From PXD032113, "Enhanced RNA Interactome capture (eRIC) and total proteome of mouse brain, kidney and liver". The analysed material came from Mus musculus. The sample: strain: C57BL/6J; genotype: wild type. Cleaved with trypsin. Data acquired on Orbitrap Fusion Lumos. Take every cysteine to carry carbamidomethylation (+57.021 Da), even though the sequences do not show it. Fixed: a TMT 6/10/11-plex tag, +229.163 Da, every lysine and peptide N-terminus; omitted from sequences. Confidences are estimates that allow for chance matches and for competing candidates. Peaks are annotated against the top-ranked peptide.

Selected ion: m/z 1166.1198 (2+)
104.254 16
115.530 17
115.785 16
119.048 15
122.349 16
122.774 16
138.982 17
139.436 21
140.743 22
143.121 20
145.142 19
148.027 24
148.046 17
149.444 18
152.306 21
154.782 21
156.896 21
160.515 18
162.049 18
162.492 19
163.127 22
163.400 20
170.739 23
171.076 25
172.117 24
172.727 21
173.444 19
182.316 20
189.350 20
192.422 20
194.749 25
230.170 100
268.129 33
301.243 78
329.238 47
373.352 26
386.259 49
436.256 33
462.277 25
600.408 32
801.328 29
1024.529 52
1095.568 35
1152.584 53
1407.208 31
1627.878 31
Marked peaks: no assignments
Peptide matches: no peptide assigned
Neutral mass: 2330.225 Da